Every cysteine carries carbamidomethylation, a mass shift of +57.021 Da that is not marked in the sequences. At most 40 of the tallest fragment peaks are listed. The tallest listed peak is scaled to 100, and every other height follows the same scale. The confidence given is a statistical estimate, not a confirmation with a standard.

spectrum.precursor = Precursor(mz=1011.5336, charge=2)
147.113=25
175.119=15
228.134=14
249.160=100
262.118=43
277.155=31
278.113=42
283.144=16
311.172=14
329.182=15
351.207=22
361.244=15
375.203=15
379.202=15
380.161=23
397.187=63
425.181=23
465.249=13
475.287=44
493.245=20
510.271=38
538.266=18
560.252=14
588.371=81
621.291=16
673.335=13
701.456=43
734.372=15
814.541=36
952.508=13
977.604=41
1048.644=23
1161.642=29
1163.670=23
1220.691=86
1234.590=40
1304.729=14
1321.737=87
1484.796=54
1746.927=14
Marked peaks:
a2: 249.160
y12: 1321.737
y11: 1220.691
y5: 588.371
y13: 1484.796
y4: 475.287
int(GGF): 262.118
y6: 701.456
int(YGG): 278.113
y8: 977.604
a5: 510.271
y7: 814.541
b2: 277.155
y1: 147.113
int(YGGF): 425.181
y10: 1163.670
y9: 1048.644
b5: 538.266
y3: 361.244
int(LNT): 329.182
int(LN): 228.134
int(LNT-H2O): 311.172
Candidate: LYGGFYTGDAYLILNTIK (0.99)
Molecular formula: C97H144N20O27
Calculated monoisotopic mass: 2021.0510 Da
Precursor error: +0.8 ppm
Matched intensity: 71%
Bonds covered: 13 of 17
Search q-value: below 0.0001
From protein: Gelsolin (gsna, A0A8C4GNV4)
Location: 34-51
Observed mass: 2021.053 Da

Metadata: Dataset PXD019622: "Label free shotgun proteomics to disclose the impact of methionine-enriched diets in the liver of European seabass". The biological material was derived from Dicentrarchus labrax. Recorded for this sample: material: liver; time: 85 days of feeding. Cleavage enzyme: trypsin. Instrument | Q Exactive.